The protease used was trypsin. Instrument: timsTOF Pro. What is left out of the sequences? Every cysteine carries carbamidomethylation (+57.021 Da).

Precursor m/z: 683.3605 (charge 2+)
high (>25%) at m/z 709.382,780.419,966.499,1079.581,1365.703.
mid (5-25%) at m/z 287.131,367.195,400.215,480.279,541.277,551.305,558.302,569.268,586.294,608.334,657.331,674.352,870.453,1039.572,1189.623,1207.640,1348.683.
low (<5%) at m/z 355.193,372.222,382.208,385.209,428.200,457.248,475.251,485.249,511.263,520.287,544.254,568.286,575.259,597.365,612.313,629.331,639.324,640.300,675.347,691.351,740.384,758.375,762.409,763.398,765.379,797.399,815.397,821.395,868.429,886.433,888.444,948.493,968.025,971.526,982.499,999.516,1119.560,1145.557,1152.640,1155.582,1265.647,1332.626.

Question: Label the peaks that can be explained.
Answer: y9 at 966.499, y8 at 780.419, y7 at 709.382, y10 at 1079.581, precursor at 1365.703, y6 at 608.334, b3 at 287.131, b4 at 400.215, b5 at 586.294, y11 at 1207.640, precursor-H2O++ at 674.352, b6 at 657.331, a5 at 558.302, y11-H2O at 1189.623, y4 at 480.279, b5-NH3 at 569.268, y3 at 367.195, b6-NH3 at 640.300, b10 at 999.516, y8-NH3 at 763.398, b9 at 886.433, b5-H2O at 568.286, y7++ at 355.193, b7 at 758.375, a4 at 372.222, b11-NH3 at 1145.557, b9-H2O at 868.429, int(GQLW) at 485.249, a6 at 629.331, a10 at 971.526, y8-H2O at 762.409, b6-H2O at 639.324, b10-NH3 at 982.499, b4-H2O at 382.208, y9-H2O at 948.493, b8 at 815.397

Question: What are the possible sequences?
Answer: {"TGQLWATGALYGK": "confident, 99%"}

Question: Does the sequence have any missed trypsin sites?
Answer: Zero.

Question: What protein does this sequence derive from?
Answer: Flavodoxin-like domain-containing protein (PDIGIT_LOCUS4620, A0A9W4U8N4), residues 124 to 136.

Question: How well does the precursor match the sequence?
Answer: From the calculated m/z, 683.3617, an error of -1.8 ppm follows.